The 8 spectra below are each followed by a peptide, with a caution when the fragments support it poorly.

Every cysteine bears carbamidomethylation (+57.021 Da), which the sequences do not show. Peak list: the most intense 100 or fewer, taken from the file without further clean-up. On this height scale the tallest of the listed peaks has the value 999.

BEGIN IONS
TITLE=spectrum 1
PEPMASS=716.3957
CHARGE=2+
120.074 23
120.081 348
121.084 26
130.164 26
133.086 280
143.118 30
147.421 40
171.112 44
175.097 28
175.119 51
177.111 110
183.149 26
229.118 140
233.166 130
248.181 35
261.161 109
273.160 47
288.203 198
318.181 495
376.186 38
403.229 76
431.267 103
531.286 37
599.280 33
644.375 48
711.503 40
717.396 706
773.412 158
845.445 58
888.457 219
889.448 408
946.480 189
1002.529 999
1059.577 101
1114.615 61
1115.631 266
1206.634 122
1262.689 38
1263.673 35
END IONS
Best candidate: GLFIIDELQN(deam)LR
Estimated confidence: high
Marked peaks: 120.081 is F immonium, 121.084 is F immonium M+1, 143.118 is a(2), 171.112 is b(2), 175.119 is y(1), 288.203 is y(2), 318.181 is b(3), 403.229 is y(3), 431.267 is b(4), 531.286 is y(4), 644.375 is y(5), 773.412 is y(6), 888.457 is y(7), 1114.615 is y(9)

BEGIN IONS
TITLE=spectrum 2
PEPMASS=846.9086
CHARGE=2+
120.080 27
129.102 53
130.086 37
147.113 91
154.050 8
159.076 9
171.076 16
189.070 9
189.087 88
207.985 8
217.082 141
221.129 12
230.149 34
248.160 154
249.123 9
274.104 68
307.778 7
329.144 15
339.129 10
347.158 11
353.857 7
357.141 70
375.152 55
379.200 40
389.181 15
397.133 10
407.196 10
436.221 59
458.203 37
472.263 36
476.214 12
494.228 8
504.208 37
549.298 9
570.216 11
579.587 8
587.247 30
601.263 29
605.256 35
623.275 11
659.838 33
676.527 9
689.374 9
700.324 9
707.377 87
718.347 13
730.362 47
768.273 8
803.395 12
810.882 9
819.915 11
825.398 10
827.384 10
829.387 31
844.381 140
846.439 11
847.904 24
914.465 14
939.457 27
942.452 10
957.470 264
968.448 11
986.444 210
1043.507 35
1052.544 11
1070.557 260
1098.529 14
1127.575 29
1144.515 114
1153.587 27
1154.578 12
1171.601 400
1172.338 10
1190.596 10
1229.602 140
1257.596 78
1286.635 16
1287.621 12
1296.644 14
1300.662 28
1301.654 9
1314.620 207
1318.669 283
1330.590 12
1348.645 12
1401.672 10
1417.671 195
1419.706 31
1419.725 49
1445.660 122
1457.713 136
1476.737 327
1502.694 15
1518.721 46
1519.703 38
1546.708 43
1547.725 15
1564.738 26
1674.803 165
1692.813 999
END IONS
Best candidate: SEGTFTIIDTGIGMTK with a sodium ion in place of a proton (+21.982 Da) (unlocalised)
Estimated confidence: fairly high
Marked peaks: 120.080 is F immonium, 129.102 is y(1)-18, 130.086 is y(1)-17, 147.113 is y(1), 159.076 is int(GT), 189.070 is int(GM), 189.087 is a(2), 217.082 is b(2), 221.129 is int(TF-28), 230.149 is y(2)-18, 248.160 is y(2), 249.123 is int(TF), 274.104 is b(3), 347.158 is a(4), 357.141 is b(4)-18, 375.152 is b(4), 379.200 is y(3), 436.221 is y(4), 504.208 is b(5)-18, 605.256 is b(6)-18, 659.838 is y(12)^2+, 707.377 is y(7), 718.347 is b(7)-18, 730.362 is y(14)-17^2+, 803.395 is y(15)^2+, 844.381 is y(8), 939.457 is y(9)-18, 957.470 is y(9), 986.444 is b(9), 1052.544 is y(10)-18, 1070.557 is y(10), 1144.515 is b(11), 1153.587 is y(11)-18, 1171.601 is y(11), 1229.602 is a(12), 1257.596 is b(12), 1300.662 is y(12)-18, 1314.620 is b(13), 1318.669 is y(12), 1417.671 is a(14), 1419.725 is y(13), 1445.660 is b(14), 1476.737 is y(14), 1518.721 is a(15), 1546.708 is b(15), 1692.813 is parent

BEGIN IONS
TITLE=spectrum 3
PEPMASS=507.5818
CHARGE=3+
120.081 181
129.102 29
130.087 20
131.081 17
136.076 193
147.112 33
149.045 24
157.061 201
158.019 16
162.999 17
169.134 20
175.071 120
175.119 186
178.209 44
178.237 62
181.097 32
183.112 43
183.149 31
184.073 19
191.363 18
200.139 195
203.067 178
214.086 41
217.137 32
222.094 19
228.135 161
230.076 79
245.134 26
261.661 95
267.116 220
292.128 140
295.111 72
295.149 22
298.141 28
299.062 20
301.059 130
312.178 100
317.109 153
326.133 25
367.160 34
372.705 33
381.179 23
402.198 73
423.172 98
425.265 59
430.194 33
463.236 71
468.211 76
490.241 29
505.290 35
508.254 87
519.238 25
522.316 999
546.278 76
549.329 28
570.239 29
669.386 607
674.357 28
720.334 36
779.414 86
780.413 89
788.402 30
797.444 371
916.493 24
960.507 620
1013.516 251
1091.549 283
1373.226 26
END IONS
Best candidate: SN(deam)NIMYQFPLHR
Estimated confidence: fairly high
Other candidates: SNN(deam)IMYQFPLHR, very low
Positional isomers that this scan does not fully resolve.
Marked peaks under the best match: 120.081 is F immonium, 136.076 is Y immonium, 175.071 is a(2), 175.119 is y(1), 200.139 is int(NI-28), 203.067 is b(2), 217.137 is int(IM-28), 228.135 is int(NI), 230.076 is int(N(deam)N), 245.134 is int(IM), 261.661 is y(4)^2+, 267.116 is int(MY-28), 292.128 is int(YQ), 295.111 is int(MY), 295.149 is y(2)-17, 312.178 is y(2), 317.109 is b(3), 402.198 is a(4), 423.172 is int(MYQ), 425.265 is y(3), 430.194 is b(4), 505.290 is y(4)-17, 522.316 is y(4), 546.278 is y(8)^2+, 570.239 is int(MYQF), 669.386 is y(5), 780.413 is y(6)-17, 797.444 is y(6), 960.507 is y(7), 1091.549 is y(8)

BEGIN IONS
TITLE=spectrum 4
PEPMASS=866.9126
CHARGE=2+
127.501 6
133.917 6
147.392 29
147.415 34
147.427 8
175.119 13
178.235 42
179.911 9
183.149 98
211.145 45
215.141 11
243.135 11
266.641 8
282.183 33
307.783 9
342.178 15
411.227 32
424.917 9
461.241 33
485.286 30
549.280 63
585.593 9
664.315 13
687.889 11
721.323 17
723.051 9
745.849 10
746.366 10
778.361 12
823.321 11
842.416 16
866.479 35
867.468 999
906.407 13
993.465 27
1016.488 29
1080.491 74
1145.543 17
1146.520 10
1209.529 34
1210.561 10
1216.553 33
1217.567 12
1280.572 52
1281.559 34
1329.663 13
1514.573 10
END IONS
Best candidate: LEPIAESSGANN(deam)GAM(ox)VR
Estimated confidence: high
Marked peaks: 175.119 is y(1), 215.141 is a(2), 243.135 is b(2), 282.183 is int(PIA), 411.227 is int(EPIA), 485.286 is y(5)-64, 549.280 is y(5), 664.315 is y(6), 745.849 is y(15)^2+, 778.361 is y(7), 842.416 is y(9)-64, 906.407 is y(9), 993.465 is y(10), 1016.488 is y(11)-64, 1080.491 is y(11), 1209.529 is y(12), 1280.572 is y(13)

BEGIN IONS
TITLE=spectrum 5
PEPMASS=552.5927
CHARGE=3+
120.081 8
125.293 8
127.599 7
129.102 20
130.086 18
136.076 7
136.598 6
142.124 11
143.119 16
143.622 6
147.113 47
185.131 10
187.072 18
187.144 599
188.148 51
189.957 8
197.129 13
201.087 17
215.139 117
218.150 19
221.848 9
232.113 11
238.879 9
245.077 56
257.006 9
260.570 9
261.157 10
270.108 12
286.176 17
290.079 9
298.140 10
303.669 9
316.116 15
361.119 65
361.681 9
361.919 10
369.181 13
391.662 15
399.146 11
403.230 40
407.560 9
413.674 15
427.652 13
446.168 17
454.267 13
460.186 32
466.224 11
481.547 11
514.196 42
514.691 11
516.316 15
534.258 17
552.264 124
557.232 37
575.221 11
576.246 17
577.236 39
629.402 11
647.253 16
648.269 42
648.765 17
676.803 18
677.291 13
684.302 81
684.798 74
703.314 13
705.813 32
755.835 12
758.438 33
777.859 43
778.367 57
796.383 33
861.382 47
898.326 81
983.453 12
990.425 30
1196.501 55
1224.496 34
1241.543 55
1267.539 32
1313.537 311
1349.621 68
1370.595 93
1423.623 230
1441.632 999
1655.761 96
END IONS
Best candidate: TIAECVADELINAAK with a calcium ion in place of two protons (+37.947 Da); the site is not settled
Estimated confidence: fairly high
Marked peaks: 129.102 is y(1)-18, 130.086 is y(1)-17, 147.113 is y(1), 185.131 is int(IA), 187.144 is a(2), 188.148 is a(2) M+1, 197.129 is b(2)-18, 201.087 is int(AE), 215.139 is b(2), 218.150 is y(2), 286.176 is b(3), 290.079 is int(EC), 361.119 is int(AEC), 403.230 is y(4), 460.186 is int(AECV), 516.316 is y(5), 557.232 is b(5)-18, 629.402 is y(6), 676.803 is y(12)-18^2+, 677.291 is y(12)-17^2+, 758.438 is y(7), 777.859 is y(14)^2+, 778.367 is y(14)^2+ M+1, 898.326 is b(8), 1241.543 is y(11), 1370.595 is y(12), 1423.623 is y(13)-18, 1441.632 is y(13), 1655.761 is parent

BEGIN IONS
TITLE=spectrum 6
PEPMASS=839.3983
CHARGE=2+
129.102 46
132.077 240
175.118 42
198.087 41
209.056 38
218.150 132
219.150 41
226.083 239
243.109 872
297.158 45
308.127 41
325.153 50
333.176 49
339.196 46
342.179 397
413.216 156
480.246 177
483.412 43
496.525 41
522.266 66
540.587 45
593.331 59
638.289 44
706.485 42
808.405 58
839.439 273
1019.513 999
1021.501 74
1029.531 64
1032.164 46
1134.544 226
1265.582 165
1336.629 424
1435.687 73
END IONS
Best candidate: NQVAMN(deam)PNNTIFDAK
Estimated confidence: high
Marked peaks: 129.102 is y(1)-18, 218.150 is y(2), 226.083 is b(2)-17, 243.109 is b(2), 325.153 is b(3)-17, 333.176 is y(3), 342.179 is b(3), 413.216 is b(4), 480.246 is y(4), 593.331 is y(5), 1019.513 is y(9), 1134.544 is y(10), 1265.582 is y(11), 1336.629 is y(12), 1435.687 is y(13)

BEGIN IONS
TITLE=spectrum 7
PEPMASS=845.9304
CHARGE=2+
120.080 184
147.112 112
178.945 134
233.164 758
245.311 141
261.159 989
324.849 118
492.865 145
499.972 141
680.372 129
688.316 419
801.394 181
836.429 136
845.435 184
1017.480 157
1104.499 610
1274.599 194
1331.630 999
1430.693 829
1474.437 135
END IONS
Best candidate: IFVGGLSSEISD(-h2o)DEIK
Estimated confidence: very low
Other candidates: IFVGGLSSEISDD(-h2o)EIK, very low; IFVGGLSSEIS(-h2o)DDEIK, very low; IFVGGLSSEISDDE(-h2o)IK, very low
Positional isomers that this scan does not fully resolve.
Marked peaks under the best match: 120.080 is F immonium, 147.112 is y(1), 233.164 is a(2), 261.159 is b(2), 688.316 is y(6), 801.394 is y(7), 1017.480 is y(9), 1104.499 is y(10), 1274.599 is y(12), 1331.630 is y(13), 1430.693 is y(14)

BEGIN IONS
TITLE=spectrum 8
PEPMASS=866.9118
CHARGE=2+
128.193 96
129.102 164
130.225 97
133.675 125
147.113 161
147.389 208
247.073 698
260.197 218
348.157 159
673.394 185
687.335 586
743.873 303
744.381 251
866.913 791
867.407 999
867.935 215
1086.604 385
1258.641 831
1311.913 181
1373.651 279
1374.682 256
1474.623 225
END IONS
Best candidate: MDLN(deam)GDGQIDRQELK
Estimated confidence: fairly high
Marked peaks: 129.102 is y(1)-18, 147.113 is y(1), 247.073 is b(2), 260.197 is y(2), 673.394 is y(5), 687.335 is y(12)^2+, 743.873 is y(13)^2+, 744.381 is y(13)^2+ M+1, 866.913 is parent^2+, 867.407 is parent^2+ M+1, 1086.604 is y(9), 1258.641 is y(11), 1373.651 is y(12)

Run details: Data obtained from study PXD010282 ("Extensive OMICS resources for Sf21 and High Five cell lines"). Species listed for the study: Spodoptera frugiperda and Trichoplusia ni. For digestion, trypsin was used. Peaks come from MaxQuant's processed lists, in which most multiply charged fragments are given as 1+.